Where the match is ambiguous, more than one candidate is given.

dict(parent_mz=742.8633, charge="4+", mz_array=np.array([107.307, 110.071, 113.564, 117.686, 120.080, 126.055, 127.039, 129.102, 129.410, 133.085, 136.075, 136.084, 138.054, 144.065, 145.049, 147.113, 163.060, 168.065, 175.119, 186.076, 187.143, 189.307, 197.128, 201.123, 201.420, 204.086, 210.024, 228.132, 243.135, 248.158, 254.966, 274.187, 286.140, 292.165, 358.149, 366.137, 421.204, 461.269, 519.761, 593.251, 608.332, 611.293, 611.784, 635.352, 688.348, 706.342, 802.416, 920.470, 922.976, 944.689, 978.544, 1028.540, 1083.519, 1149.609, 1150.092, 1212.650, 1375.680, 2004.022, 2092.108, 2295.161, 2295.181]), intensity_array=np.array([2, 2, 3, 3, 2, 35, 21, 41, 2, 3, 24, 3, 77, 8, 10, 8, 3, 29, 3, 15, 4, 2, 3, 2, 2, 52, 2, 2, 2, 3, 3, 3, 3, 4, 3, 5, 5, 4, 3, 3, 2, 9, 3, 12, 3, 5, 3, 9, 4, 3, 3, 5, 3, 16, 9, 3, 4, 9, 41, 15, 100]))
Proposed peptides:
* YKEGDLTLYAINLHNVTK carrying about 876 Da of N-glycan of unsettled composition [90%]
Precursor neutral mass: 2967.424 Da
Ions assigned:
mz,ion
110.07,imm. H
129.10,y1-H2O
136.08,imm. Y
138.05,oxonium HexNAc fragment
144.07,oxonium HexNAc fragment
147.11,y1
168.07,oxonium HexNAc-2H2O
186.08,oxonium HexNAc-H2O
201.12,internal VT
204.09,oxonium HexNAc
228.13,internal IN
248.16,y2
286.14,internal GDL
292.17,b2
366.14,oxonium HexHexNAc
421.20,b3
461.27,y4
593.25,b5
706.34,b6
920.47,b8
922.98,b16++
1083.52,b9
2092.11,Y0
2295.18,Y1

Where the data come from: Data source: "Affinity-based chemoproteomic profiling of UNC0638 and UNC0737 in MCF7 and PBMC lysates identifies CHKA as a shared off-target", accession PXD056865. Organism: Homo sapiens. Enzyme: trypsin. Spectrometer: Q Exactive. The software merged each recognised isotope cluster into one peak at charge 1.